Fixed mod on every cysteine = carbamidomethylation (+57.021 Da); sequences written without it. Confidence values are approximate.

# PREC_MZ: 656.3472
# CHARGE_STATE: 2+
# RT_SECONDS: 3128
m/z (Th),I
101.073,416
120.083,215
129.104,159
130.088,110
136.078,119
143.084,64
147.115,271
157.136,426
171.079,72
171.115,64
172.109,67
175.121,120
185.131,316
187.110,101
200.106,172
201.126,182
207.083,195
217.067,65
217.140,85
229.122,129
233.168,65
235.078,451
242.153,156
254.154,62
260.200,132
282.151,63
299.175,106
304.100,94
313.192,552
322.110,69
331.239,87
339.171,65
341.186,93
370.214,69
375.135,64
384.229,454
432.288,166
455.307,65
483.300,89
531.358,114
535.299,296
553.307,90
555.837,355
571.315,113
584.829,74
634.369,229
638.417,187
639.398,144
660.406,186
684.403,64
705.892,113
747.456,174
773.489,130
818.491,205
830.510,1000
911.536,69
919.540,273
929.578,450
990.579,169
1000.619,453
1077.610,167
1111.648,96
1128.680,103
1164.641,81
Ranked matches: {"M[Oxidation]SSATALVGSMLK": "near certain, 99%"}
Modifications: oxidation on M1 | Theoretical neutral mass: 1310.6574 Da | Share of listed intensity explained: 28% | Backbone bonds with an ion: 10 of 12 | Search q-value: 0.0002 | Order taken from the database: G9-M11
Peak assignments: y(1)-H2O 129.104, y(1)-NH3 130.088, y(1) 147.115, b(2)-CH4SO 171.079, a(2) 207.083, b(2)-H2O 217.067, b(2) 235.078, y(2) 260.200, b(3)-H2O 304.100, b(3) 322.110, b(4)-H2O 375.135, y(5) 535.299, y(6) 634.369, y(7) 747.456, y(8) 818.491, y(9) 919.540, y(10) 990.579, y(11) 1077.610, y(12) 1164.641
Probably mixed in: ALQAVGLEVTAIK [z=2] - b(2) 185.131, b(3) 313.192, y(3) 331.239, b(4) 384.229, y(4) 432.288, b(5) 483.300, y(5) 531.358, y(6) 660.406, y(7) 773.489, y(8) 830.510, y(9) 929.578, y(10) 1000.619, y(11) 1128.680

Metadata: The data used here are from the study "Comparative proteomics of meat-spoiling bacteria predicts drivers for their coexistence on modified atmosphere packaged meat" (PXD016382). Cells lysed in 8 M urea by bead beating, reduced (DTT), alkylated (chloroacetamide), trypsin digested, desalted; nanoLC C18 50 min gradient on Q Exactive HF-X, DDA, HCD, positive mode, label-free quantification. Experimental condition: material: bacterial cells; medium: meat simulation medium; time: exponential growth phase. Protease used: trypsin. Run on Q Exactive HF-X, fragmented with HCD.